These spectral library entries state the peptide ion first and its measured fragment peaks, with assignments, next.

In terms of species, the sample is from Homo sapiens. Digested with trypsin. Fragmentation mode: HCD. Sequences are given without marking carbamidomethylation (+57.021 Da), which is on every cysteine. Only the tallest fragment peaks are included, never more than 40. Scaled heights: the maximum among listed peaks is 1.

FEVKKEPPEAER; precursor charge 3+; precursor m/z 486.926
110.071, 0.193
120.081, 1.000 (Imm-F)
129.102, 0.472
167.081, 0.097
175.119, 0.182 (y1)
186.091, 0.077
228.170, 0.099 (internal VK)
240.134, 0.067
249.123, 0.552 (a2)
257.197, 0.053 (internal KK)
277.118, 0.392 (b2)
301.150, 0.154 (y5^2)
349.677, 0.571 (y6^2)
365.184, 0.064
375.199, 0.191 (y3)
394.889, 0.053 (y10^3)
395.223, 0.057 (y10^3 isotope)
429.739, 0.095 (b7^2)
431.897, 0.105
467.301, 0.068
478.247, 0.096 (y8^2)
480.920, 0.066 (parent-18^3)
485.309, 0.118 (internal EVKK)
500.243, 0.063
504.240, 0.167 (y4)
542.296, 0.168 (y9^2)
582.361, 0.084
591.828, 0.145 (y10^2)
592.329, 0.147 (y10^2 isotope)
601.294, 0.620 (y5)
615.272, 0.095
616.275, 0.129
647.343, 0.058 (y11-18^2)
647.844, 0.060 (y11-18^2 isotope)
656.348, 0.082 (y11^2)
698.346, 0.555 (y6)
743.406, 0.075 (b6-18)
761.422, 0.105 (b6)
827.390, 0.114 (y7)
955.489, 0.082 (y8)
Estimated probability: 0.99